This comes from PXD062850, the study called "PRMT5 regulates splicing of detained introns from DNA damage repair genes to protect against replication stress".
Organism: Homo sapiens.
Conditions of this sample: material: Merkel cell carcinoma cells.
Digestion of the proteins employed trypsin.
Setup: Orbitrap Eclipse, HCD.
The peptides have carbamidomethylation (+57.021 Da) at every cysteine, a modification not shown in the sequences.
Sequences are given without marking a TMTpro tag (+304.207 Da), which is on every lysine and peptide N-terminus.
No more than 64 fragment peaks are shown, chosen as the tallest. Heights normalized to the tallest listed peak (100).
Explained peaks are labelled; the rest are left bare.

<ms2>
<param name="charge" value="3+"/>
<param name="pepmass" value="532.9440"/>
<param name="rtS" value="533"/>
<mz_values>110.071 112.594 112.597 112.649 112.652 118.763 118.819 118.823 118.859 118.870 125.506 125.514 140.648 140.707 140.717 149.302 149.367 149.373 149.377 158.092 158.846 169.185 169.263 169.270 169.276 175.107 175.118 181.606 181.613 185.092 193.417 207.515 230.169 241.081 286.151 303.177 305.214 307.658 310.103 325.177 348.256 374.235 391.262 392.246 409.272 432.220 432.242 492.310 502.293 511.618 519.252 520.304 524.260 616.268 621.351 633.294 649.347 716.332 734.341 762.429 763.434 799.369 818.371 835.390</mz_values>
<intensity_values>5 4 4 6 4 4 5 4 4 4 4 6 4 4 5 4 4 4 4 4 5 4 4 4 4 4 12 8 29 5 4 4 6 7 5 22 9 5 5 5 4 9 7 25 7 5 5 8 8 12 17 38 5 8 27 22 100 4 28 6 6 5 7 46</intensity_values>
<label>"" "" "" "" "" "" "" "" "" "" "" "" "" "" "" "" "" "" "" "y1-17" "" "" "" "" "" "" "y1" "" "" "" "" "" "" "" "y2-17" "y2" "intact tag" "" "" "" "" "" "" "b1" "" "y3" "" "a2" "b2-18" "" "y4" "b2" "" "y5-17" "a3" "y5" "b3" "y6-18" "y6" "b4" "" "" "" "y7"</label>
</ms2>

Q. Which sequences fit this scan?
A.
#1 SQEITTNSEQR, high, 99%

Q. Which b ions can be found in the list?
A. b1, b2, b3 and b4.

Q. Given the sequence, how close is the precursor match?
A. Calc. m/z 532.9431, error +1.6 ppm.

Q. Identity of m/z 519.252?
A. Peak m/z 519.252 -> y4: the last 4 residues (SEQR), charge 1+.

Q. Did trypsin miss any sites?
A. None were missed.